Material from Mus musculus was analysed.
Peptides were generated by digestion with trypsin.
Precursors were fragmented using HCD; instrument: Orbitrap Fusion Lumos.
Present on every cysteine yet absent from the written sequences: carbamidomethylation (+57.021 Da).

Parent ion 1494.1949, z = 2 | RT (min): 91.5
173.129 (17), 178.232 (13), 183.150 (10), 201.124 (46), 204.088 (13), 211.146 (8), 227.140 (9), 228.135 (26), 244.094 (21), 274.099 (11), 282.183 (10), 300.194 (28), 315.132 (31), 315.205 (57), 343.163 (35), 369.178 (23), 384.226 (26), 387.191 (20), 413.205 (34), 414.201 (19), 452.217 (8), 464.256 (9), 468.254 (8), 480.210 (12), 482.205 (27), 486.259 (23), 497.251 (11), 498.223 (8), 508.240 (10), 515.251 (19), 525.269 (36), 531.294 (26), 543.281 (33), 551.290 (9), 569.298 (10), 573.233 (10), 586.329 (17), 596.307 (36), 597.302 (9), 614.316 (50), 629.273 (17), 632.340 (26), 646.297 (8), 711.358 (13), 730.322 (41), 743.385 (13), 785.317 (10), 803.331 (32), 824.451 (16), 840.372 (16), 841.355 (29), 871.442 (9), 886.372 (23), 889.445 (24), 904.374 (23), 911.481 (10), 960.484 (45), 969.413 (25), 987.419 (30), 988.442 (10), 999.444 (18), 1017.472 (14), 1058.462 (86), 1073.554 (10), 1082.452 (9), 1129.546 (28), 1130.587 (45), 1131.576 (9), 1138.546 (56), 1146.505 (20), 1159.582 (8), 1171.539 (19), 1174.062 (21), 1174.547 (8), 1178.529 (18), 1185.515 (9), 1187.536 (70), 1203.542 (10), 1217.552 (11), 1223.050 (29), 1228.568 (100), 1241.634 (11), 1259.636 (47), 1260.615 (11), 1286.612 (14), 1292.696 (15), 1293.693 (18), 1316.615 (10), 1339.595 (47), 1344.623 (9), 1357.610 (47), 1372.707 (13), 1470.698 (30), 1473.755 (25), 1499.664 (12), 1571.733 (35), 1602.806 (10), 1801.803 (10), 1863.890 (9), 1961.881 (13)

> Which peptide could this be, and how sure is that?
SLVQDAPLSDCTETIEGLAEQTFS[Phospho]PAK
Confidence in the match: high

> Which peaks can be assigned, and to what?
- 173.129: a2
- 183.150: PL-CO internal
- 201.124: b2
- 211.146: PL internal
- 228.135: VQ internal
- 244.094: QD internal
- 282.183: b3-H2O
- 300.194: b3
- 315.132: QDA internal
- 315.205: y3
- 343.163: VQD internal
- 384.226: y4-H3PO4
- 413.205: PLSD internal
- 414.201: VQDA internal
- 482.205: y4
- 525.269: b5-H2O
- 531.294: y5-H3PO4
- 543.281: b5
- 573.233: PLSDC internal
- 596.307: b6-H2O
- 614.316: b6
- 629.273: y5
- 632.340: y6-H3PO4
- 730.322: y6
- 824.451: b8
- 840.372: y7-H2O
- 841.355: y7-NH3
- 889.445: y8-H3PO4
- 911.481: b9
- 960.484: y9-H3PO4
- 969.413: y8-H2O
- 987.419: y8
- 1058.462: y9
- 1073.554: y10-H3PO4
- 1082.452: y19^2+
- 1130.587: y11-H3PO4
- 1138.546: y21-H3PO4^2+
- 1171.539: y10
- 1174.062: y22-H3PO4^2+
- 1178.529: y21-H2O^2+
- 1187.536: y21^2+
- 1223.050: y22^2+
- 1228.568: y11
- 1259.636: y12-H3PO4
- 1339.595: y12-H2O
- 1357.610: y12
- 1372.707: y13-H3PO4
- 1470.698: y13
- 1473.755: y14-H3PO4
- 1499.664: b14-H2O
- 1571.733: y14
- 1602.806: y15-H3PO4
- 1863.890: y17-H3PO4
- 1961.881: y17

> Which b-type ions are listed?
b2, b3, b5, b6, b8 and b9.

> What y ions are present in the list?
y3, y4, y5, y6, y8, y9, y10, y11, y12, y13, y14, y17, y19, y21 and y22.

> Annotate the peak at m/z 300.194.
The ion b3 gives the peak at m/z 300.194; it corresponds to the first 3 residues (SLV), charge 1+.

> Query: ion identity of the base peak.
m/z 1228.568, ion y11, the last 11 residues (GLAEQTFSPAK), charge 1+.